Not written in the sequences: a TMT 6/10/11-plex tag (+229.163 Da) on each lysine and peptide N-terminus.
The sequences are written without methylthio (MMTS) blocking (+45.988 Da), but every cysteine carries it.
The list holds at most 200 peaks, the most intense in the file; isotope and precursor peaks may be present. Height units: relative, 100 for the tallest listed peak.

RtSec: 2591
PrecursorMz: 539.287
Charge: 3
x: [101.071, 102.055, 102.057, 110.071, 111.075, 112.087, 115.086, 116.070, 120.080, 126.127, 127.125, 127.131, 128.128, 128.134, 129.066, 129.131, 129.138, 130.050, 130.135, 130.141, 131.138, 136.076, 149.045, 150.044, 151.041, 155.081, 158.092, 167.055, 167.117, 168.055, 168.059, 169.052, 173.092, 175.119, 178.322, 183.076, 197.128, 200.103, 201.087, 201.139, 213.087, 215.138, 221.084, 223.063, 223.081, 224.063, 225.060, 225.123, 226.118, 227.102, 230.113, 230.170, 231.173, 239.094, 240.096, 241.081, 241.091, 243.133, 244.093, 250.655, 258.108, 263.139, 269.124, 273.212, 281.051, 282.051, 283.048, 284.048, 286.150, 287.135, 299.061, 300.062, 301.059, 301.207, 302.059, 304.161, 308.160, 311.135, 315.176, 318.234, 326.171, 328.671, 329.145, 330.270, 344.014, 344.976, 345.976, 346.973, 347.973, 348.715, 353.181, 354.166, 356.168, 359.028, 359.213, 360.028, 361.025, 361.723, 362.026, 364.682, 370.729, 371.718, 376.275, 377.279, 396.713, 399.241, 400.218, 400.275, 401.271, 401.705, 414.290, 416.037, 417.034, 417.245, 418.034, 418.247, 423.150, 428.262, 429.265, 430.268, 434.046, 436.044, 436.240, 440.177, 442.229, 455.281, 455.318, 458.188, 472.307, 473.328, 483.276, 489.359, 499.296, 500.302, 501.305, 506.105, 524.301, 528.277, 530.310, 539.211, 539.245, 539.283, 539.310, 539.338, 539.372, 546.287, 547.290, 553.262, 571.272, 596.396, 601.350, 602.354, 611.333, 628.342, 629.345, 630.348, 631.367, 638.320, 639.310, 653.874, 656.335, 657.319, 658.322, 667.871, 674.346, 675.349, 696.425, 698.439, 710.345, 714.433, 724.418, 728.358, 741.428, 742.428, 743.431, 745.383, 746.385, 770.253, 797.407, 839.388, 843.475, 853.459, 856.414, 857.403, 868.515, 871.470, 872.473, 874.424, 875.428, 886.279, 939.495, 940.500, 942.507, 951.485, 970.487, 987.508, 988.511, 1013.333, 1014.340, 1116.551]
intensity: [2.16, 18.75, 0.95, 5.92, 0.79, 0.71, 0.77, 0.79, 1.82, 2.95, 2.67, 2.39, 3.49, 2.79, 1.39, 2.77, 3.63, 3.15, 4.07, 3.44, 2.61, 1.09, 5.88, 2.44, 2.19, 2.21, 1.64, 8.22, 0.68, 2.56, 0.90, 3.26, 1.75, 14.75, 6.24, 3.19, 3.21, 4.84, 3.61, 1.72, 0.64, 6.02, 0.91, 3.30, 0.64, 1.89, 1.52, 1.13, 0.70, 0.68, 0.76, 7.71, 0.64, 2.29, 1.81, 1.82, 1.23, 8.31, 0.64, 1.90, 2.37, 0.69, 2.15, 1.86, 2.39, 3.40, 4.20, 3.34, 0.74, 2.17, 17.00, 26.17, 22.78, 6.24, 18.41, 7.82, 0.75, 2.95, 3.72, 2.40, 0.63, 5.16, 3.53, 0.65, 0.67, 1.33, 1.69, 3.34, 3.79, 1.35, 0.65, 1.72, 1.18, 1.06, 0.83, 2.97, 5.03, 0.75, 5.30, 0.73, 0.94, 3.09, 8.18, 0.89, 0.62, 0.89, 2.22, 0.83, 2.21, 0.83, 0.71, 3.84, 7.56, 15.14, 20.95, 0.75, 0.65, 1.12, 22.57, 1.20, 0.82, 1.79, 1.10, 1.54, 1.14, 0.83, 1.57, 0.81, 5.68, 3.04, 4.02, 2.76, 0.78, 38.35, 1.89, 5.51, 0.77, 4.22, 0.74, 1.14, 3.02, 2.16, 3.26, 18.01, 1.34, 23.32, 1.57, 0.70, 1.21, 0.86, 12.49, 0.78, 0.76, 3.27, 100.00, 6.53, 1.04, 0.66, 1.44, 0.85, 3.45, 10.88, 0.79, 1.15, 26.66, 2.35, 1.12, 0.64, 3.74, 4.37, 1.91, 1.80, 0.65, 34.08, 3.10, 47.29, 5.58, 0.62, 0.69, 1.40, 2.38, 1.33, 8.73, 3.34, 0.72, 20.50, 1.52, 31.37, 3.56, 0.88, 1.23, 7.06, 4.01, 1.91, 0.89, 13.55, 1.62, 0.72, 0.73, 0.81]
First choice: AQAELEAQELQ[+0.9840]R
Confidence in the match: very high
Could also be: none found
Calculated monoisotopic mass: 1614.8416 Da
Matched intensity: 64%
Bond coverage: 11 of 11
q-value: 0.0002
Protein: Plectin (Plec, Q9QXS1)
Observed mass: 1614.839 Da
Order not fixed by the main ion series: none
Ions assigned:
629.345	b4
745.383	y6
500.302	b3
742.428	b5
874.424	y7
674.346	y5
546.287	y4
429.265	b2
871.470	b6
102.055	imm. E
417.245	y3
175.119	y1
987.508	y8
601.350	a4
657.319	y5-NH3
856.414	y7-H2O
243.133	int. EL
304.161	y2
230.170	tag ion
630.348	b4 isotope
301.207	b1
215.138	int. EL-CO
472.307	a3
746.385	y6 isotope
328.671	y5-H2O++
200.103	int. QA
714.433	a5
528.277	y4-H2O
130.135	reporter ion
483.276	b3-NH3
942.507	b7
129.138	reporter ion
201.087	int. AE
875.428	y7 isotope
329.145	int. QAE
128.128	reporter ion
656.335	y5-H2O
130.141	reporter ion
857.403	y7-NH3
183.076	int. AE-H2O
743.431	b5 isotope
311.135	int. QAE-H2O
126.127	reporter ion
128.134	reporter ion
129.131	reporter ion
127.125	reporter ion
131.138	reporter ion
127.131	reporter ion
843.475	a6
258.108	int. QE
675.349	y5 isotope
400.218	y3-NH3
401.271	a2
287.135	y2-NH3
101.071	imm. Q
539.283	precursor+++
724.418	b5-H2O
501.305	b3 isotope
273.212	a1
240.096	int. QE-H2O
728.358	y6-NH3
173.092	int. AE-CO
158.092	y1-NH3
988.511	y8 isotope
547.290	y4 isotope
872.473	b6 isotope
853.459	b6-H2O
430.268	b2 isotope
442.229	int. QAEL
225.123	int. EL-H2O
970.487	y8-NH3
1116.551	y9
458.188	int. EAQE
658.322	y5-NH3 isotope
602.354	a4 isotope
230.113	int. QE-CO
611.333	b4-H2O
418.247	y3 isotope
286.150	y2-H2O
364.682	y6-NH3++
112.087	imm. R-NH3
231.173	tag ion isotope

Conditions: Taxon: Mus musculus. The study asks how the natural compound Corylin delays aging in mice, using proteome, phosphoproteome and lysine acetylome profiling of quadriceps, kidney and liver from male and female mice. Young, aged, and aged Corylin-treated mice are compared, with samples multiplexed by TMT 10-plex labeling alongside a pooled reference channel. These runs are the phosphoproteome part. Experimental condition: strain: C57BL/6J; material: quadriceps muscle; extract: TiO2 phosphopeptide enrichment (acetyl-lysine flow-through); sex: female; mixed groups: young, aged, aged + Corylin, pooled reference. The digesting enzyme was trypsin. The mass spectrometer used for acquisition was Orbitrap Fusion Lumos.